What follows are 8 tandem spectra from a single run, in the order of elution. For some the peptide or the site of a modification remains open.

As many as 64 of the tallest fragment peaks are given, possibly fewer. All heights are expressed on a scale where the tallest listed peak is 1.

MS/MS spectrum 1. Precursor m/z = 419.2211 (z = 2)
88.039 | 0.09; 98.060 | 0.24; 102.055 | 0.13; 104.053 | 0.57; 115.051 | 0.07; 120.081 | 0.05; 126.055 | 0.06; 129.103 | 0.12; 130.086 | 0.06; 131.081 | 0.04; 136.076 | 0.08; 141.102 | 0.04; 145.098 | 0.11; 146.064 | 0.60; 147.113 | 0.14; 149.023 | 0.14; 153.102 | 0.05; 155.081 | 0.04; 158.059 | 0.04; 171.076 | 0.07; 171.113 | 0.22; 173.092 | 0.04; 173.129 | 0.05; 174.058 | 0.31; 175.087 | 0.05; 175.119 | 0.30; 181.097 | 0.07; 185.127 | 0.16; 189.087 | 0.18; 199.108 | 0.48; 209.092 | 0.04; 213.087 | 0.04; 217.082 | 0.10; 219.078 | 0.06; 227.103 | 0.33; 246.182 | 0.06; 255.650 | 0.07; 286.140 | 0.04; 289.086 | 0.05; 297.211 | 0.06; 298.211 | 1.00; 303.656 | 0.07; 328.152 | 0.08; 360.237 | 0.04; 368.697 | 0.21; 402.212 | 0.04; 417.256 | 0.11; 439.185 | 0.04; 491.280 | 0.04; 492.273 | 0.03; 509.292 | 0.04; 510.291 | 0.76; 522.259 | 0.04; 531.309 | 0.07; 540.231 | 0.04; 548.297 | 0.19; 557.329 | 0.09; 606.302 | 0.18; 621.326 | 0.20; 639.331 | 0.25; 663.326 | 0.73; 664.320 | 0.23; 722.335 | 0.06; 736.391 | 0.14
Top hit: TPEPDIR[Label:13C(6)15N(4)] (0.98)
PTMs: a heavy SILAC label on R7 | Monoisotopic mass: 836.4268 Da | Mass error: +1.1 ppm | Share of listed intensity explained: 39% | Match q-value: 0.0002 | Precursor neutral mass: 836.428 Da
Annotation: 88.04 [immonium D], 102.06 [immonium E], 171.11 [a2+], 181.10 [b2-H2O+], 185.13 [y1+], 199.11 [b2+], 255.65 [y4++], 298.21 [y2+], 328.15 [b3+], 368.70 [y6++], 439.19 [int PEPD], 510.29 [y4+], 540.23 [b5+], 621.33 [y5-H2O+], 639.33 [y5+], 736.39 [y6+]

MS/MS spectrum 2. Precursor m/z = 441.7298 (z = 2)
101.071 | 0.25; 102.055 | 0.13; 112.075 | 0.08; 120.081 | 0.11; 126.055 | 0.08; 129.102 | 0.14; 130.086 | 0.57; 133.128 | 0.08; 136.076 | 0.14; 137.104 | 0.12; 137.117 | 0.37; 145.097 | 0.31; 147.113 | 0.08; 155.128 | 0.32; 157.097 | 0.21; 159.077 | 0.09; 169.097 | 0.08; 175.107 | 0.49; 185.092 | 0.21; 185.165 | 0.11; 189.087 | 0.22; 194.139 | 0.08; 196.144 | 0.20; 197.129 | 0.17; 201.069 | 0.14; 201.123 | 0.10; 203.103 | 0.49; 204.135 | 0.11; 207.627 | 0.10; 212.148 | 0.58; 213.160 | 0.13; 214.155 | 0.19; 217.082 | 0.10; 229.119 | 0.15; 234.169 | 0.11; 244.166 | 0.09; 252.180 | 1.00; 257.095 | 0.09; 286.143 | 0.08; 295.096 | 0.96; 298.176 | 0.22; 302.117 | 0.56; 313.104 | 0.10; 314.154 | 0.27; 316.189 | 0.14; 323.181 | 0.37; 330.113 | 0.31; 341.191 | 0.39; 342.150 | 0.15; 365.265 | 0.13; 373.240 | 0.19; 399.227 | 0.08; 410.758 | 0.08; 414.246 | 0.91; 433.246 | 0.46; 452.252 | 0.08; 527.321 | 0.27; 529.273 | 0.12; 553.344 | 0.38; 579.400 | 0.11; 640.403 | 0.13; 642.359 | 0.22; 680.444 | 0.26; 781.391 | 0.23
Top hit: TC[+125.0477]IVEGK[+8.0142] (0.80) / something else (0.20)
Precursor neutral mass: 881.445 Da
Annotation: 102.06 [immonium E], 137.12 [y1-H2O+], 155.13 [y1+], 194.14 [y2-H2O+], 212.15 [y2+], 286.14 [int VEG], 302.12 [a2+], 323.18 [y3-H2O+], 330.11 [b2+], 341.19 [y3+], 399.23 [int IVEG], 553.34 [y5+], 781.39 [y6+]

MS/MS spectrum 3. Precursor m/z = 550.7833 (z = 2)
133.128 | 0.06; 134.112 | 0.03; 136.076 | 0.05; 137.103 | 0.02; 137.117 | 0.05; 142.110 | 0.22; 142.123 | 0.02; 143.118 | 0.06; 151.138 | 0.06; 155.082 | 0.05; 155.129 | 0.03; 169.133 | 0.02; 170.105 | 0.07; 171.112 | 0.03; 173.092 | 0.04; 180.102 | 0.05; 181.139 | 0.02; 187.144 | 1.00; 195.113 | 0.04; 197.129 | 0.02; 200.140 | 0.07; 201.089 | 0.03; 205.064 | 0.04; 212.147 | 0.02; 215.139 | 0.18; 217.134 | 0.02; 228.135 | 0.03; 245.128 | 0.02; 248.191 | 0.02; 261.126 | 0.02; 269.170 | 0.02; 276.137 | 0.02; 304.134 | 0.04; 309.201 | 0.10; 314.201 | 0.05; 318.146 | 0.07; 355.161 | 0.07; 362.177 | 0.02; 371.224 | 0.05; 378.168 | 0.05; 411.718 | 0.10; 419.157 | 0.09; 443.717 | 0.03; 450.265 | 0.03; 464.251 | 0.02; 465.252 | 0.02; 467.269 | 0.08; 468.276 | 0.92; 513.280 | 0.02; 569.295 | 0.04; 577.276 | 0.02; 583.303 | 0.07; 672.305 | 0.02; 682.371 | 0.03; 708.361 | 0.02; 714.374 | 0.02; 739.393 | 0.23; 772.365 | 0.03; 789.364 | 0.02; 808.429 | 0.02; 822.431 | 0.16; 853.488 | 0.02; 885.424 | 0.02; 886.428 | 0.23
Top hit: TLM[Oxidation]GVDPGYK[Label:2H(4)] (0.99)
PTMs: oxidation on M3 and a SILAC label on K10 | Monoisotopic mass: 1099.5522 Da | Mass error: -0.1 ppm | Share of listed intensity explained: 71% | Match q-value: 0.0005 | Precursor neutral mass: 1099.552 Da
Annotation: 133.13 [y1-H2O+], 134.11 [y1-NH3+], 136.08 [immonium Y], 151.14 [y1+], 155.08 [int PG], 187.14 [a2+], 197.13 [b2-H2O+], 205.06 [int M[Oxidation]G], 215.14 [b2+], 261.13 [int LM[Oxidation]], 304.13 [int M[Oxidation]GV], 314.20 [y2+], 318.15 [int LM[Oxidation]G], 362.18 [b3+], 371.22 [y3+], 411.72 [y8-CH4SO++], 419.16 [int M[Oxidation]GVD], 443.72 [y8++], 450.27 [y4-H2O+], 468.28 [y4+], 569.30 [b6-CH4SO+], 583.30 [y5+], 682.37 [y6+], 739.39 [y7+], 822.43 [y8-CH4SO+], 886.43 [y8+]

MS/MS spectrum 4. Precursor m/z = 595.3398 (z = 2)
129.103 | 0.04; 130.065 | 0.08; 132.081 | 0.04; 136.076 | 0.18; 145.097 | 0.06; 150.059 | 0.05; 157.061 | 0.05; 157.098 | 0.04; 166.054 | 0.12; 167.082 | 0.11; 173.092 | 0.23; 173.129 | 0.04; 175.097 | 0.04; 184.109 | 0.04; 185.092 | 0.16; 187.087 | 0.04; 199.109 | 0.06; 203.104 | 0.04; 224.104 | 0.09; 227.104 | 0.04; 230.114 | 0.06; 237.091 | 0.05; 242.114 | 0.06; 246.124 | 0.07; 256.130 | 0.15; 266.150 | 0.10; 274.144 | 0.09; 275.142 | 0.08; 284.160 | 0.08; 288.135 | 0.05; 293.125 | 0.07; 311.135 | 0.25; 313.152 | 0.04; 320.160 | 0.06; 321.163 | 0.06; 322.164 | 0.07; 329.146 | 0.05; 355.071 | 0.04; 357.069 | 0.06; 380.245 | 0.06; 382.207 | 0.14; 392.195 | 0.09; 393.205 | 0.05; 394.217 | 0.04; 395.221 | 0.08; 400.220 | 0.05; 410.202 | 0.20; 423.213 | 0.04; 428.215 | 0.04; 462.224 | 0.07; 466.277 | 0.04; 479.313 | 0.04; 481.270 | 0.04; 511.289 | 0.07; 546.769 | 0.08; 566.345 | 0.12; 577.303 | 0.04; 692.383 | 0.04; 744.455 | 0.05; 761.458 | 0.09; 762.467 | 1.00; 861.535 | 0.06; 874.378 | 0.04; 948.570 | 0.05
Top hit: SGPSVPVSVQTK[Label:2H(4)] (0.98)
PTMs: a SILAC label on K12 | Monoisotopic mass: 1188.6652 Da | Mass error: -0.1 ppm | Share of listed intensity explained: 43% | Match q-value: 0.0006 | Precursor neutral mass: 1188.665 Da
Annotation: 224.10 [b3-H2O+], 242.11 [b3+], 266.15 [int PSV-H2O], 284.16 [int PSV], 311.14 [b4-H2O+], 329.15 [b4+], 380.25 [y3+], 400.22 [a5+], 410.20 [b5-H2O+], 428.22 [b5+], 466.28 [y9-NH3++], 479.31 [y4+], 511.29 [int PVSVQ], 566.35 [y5+], 744.46 [y7-H2O+], 762.47 [y7+], 861.54 [y8+], 948.57 [y9+]

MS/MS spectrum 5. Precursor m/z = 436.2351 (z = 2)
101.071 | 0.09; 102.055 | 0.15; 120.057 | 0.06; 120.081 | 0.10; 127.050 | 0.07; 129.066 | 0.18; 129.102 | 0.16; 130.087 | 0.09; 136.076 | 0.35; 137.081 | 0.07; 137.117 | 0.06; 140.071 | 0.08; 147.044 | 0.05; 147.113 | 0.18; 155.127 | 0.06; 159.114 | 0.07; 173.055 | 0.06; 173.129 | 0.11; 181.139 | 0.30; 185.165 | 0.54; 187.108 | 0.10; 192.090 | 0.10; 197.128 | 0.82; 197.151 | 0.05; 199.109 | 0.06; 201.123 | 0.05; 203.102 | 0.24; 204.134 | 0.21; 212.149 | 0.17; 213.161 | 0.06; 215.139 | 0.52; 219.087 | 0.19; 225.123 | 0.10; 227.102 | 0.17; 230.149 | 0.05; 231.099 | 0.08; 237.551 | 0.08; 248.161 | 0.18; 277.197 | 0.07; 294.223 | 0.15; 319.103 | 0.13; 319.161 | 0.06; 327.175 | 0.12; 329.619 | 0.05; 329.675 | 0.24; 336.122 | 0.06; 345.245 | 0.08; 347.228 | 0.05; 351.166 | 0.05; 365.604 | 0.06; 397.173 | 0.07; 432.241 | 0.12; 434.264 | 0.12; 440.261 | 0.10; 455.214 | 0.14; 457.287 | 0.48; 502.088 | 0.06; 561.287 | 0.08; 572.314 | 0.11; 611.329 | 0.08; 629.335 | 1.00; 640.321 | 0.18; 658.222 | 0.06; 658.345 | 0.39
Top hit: EIGDYIR[Label:13C(6)] (0.99)
PTMs: a heavy SILAC label on R7 | Monoisotopic mass: 870.4543 Da | Mass error: +1.6 ppm | Share of listed intensity explained: 35% | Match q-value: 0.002 | Precursor neutral mass: 870.456 Da
Annotation: 102.06 [a1+], 136.08 [immonium Y], 137.08 [immonium Y iso1], 181.14 [y1+], 215.14 [a2+], 225.12 [b2-H2O+], 277.20 [y2-NH3+], 294.22 [y2+], 397.17 [b4-H2O+], 440.26 [y3-NH3+], 457.29 [y3+], 572.31 [y4+], 611.33 [y5-H2O+], 629.34 [y5+]

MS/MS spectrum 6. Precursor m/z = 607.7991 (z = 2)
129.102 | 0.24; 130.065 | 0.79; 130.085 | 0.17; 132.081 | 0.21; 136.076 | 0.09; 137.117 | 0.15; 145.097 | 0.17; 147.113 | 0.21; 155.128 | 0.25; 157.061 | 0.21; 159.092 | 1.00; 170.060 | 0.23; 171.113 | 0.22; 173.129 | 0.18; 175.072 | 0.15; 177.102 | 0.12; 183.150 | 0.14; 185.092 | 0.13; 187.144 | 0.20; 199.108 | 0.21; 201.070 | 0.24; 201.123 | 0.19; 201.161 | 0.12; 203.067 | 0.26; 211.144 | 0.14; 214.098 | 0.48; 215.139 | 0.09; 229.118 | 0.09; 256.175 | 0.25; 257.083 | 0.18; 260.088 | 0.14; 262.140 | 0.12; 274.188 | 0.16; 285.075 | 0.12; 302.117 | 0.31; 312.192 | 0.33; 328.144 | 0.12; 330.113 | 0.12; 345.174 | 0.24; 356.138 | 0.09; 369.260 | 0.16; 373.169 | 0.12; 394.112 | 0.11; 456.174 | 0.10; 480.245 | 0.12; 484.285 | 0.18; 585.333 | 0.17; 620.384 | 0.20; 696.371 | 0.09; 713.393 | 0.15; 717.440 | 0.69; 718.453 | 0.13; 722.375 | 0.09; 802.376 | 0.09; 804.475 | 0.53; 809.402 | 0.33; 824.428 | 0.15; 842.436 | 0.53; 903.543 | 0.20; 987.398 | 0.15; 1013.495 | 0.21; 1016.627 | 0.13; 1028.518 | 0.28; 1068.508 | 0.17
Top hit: WWEQTDLTK[Label:13C(6)15N(2)] (0.99)
PTMs: a heavy SILAC label on K9 | Monoisotopic mass: 1213.5859 Da | Mass error: -1.8 ppm | Share of listed intensity explained: 27% | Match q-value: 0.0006 | Precursor neutral mass: 1213.584 Da
Annotation: 137.12 [y1-H2O+], 155.13 [y1+], 159.09 [immonium W], 256.18 [y2+], 345.17 [a2+], 369.26 [y3+], 373.17 [b2+], 484.29 [y4+], 585.33 [y5+], 696.37 [y6-NH3+], 713.39 [y6+], 824.43 [y7-H2O+], 842.44 [y7+], 1028.52 [y8+]

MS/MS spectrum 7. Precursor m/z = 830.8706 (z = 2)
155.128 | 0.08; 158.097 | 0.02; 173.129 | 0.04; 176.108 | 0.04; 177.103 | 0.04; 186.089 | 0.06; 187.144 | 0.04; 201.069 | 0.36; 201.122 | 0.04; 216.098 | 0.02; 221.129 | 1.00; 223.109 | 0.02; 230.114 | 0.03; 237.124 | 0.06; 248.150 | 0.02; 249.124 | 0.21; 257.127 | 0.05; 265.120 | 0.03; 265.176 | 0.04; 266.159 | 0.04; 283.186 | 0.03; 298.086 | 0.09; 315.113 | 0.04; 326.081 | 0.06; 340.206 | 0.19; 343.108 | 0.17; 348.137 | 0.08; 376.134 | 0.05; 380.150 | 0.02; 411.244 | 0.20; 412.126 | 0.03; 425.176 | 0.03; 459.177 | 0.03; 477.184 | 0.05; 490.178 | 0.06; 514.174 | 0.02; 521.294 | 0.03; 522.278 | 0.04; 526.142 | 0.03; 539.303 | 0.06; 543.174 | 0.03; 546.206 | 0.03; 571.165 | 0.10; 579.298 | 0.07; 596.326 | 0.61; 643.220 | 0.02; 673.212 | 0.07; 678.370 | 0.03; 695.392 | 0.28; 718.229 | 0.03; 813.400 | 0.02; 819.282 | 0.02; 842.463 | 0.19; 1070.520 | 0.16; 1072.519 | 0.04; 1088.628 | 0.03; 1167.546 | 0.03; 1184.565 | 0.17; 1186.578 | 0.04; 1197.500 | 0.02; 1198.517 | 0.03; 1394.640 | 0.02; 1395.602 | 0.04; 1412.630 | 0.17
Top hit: TFC[+125.0477]NC[+125.0477]FVGQAGQK[+8.0142] (0.90)
Precursor neutral mass: 1659.727 Da
Annotation: 155.13 [y1+], 186.09 [int GQ], 221.13 [a2+], 249.12 [b2+], 257.13 [int GQA], 265.18 [y2-H2O+], 266.16 [y2-NH3+], 283.19 [y2+], 315.11 [int C[+125.0477]N-CO], 340.21 [y3+], 343.11 [int C[+125.0477]N], 348.14 [int FC[+125.0477]-CO], 376.13 [int FC[+125.0477]], 411.24 [y4+], 477.18 [b3+], 490.18 [int FC[+125.0477]N], 522.28 [y5-NH3+], 539.30 [y5+], 571.17 [int C[+125.0477]NC[+125.0477]], 579.30 [y6-NH3+], 596.33 [y6+], 678.37 [y7-NH3+], 695.39 [y7+], 718.23 [int FC[+125.0477]NC[+125.0477]], 819.28 [b5+], 842.46 [y8+], 1070.52 [y9+], 1167.55 [y10-NH3+], 1184.57 [y10+], 1395.60 [y11-NH3+], 1412.63 [y11+]

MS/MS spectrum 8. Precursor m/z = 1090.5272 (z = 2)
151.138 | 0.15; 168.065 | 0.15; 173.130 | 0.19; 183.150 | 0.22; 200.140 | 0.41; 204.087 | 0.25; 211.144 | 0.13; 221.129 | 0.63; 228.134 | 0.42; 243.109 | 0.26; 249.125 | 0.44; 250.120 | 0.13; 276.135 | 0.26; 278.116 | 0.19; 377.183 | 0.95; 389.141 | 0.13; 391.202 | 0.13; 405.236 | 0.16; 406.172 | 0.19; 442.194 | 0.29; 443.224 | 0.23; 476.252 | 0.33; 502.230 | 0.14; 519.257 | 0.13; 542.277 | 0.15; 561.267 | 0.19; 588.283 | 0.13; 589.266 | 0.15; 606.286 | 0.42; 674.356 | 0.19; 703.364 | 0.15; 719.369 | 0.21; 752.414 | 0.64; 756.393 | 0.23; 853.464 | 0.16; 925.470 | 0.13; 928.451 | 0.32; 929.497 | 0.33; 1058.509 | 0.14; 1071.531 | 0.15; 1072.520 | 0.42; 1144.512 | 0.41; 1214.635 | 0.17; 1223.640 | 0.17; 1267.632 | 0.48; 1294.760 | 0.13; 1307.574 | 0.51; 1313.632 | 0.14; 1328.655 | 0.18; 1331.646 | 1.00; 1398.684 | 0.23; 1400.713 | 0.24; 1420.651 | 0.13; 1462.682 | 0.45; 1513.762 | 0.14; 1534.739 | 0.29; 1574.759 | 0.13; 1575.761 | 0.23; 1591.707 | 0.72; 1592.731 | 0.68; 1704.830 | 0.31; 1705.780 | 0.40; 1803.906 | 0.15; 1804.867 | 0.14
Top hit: TFQVLGNLYSEGDC[+125.0477]TYLK[+4.0251] (0.90)
Precursor neutral mass: 2179.040 Da
Annotation: 151.14 [y1+], 221.13 [a2+], 249.13 [b2+], 377.18 [b3+], 391.20 [int NLY], 476.25 [b4+], 756.39 [y5+], 928.45 [y7+], 1144.51 [y9+], 1307.57 [y10+], 1420.65 [y11+], 1591.71 [y13+], 1704.83 [y14+], 1803.91 [y15+]

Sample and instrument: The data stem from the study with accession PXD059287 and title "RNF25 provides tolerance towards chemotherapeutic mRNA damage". Material from Homo sapiens was analysed. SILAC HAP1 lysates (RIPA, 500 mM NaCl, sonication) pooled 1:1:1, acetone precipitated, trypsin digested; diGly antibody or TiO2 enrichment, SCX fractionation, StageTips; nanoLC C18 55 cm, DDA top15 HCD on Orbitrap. Experimental condition: strain: HAP1; material: cells; dose: 5 µM; time: 4 hours; extract: diGly (ubiquitin remnant) peptide enrichment. The proteins were cleaved with trypsin. MS/MS on Q Exactive Plus, fragmentation by HCD.